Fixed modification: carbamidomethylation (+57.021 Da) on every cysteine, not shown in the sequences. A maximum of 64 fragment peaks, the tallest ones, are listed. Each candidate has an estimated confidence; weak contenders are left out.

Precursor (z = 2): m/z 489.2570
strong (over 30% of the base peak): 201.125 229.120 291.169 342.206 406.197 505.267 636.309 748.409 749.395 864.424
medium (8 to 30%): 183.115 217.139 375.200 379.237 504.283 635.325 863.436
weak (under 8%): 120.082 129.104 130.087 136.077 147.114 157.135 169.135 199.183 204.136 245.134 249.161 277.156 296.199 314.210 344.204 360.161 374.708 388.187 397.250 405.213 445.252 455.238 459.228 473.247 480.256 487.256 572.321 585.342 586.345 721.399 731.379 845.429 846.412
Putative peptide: IDLMVN(deam)SGK (99%)
Theoretical neutral mass: 976.4899 Da | Share of listed intensity explained: 79% | Protein's organism: Homo sapiens | Neutral mass: 976.499 Da | Order taken from the database: none
Peak labels:
- 147.114: y1
- 204.136: y2
- 291.169: y3
- 406.197: y4
- 505.267: y5
- 636.309: y6
- 749.395: y7
- 375.200: y7(2+)
- 864.424: y8
- 229.120: b2
- 342.206: b3
- 473.247: b4
- 572.321: b5
- 129.104: y1-H2O
- 130.087: y1-NH3
- 388.187: y4-H2O
- 487.256: y5-H2O
- 731.379: y7-H2O
- 846.412: y8-H2O
- 455.238: b4-H2O
- 201.125: a2
- 314.210: a3
- 445.252: a4
- 480.256: precursor-H2O(2+)
- 217.139: int(LM-CO)
- 245.134: int(LM)
- 344.204: int(LMV)
- 360.161: int(DLM)
- 459.228: int(DLMV)

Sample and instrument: The sample was prepared from Homo sapiens. Digestion was done with trypsin. Fragmentation | HCD.